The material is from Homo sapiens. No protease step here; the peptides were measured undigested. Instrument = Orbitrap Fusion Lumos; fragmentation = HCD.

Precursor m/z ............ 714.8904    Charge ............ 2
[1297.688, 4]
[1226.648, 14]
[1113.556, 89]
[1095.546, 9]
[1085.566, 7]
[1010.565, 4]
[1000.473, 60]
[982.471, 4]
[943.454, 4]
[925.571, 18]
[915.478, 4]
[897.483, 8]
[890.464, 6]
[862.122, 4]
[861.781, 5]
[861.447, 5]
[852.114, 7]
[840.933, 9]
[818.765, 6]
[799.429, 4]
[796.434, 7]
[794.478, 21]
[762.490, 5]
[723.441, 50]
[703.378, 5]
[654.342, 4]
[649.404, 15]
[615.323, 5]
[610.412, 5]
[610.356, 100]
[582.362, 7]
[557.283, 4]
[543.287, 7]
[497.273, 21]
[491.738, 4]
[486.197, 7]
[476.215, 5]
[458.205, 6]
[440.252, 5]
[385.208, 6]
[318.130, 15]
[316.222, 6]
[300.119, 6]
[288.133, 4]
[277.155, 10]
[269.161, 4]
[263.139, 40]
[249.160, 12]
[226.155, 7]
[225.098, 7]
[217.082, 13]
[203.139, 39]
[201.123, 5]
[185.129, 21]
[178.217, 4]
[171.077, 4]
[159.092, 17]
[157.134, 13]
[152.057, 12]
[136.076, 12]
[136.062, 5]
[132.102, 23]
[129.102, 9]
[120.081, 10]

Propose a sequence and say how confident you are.
TDTWPKDVGILAL
How sure: 99%
Also possible: none in contention

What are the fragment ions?
132.102: y1
203.139: y2
316.222: y3
925.571: y9
217.082: b2
318.130: b3
943.454: b8
1000.473: b9
1113.556: b10
557.283: b10++
1226.648: b11
1297.688: b12
185.129: y2-H2O
300.119: b3-H2O
486.197: b4-H2O
982.471: b9-H2O
491.738: b9-H2O++
1095.546: b10-H2O
1085.566: a10
385.208: internal DVGI
440.252: internal PKDV
497.273: internal PKDVG
610.356: internal PKDVGI
159.092: imm W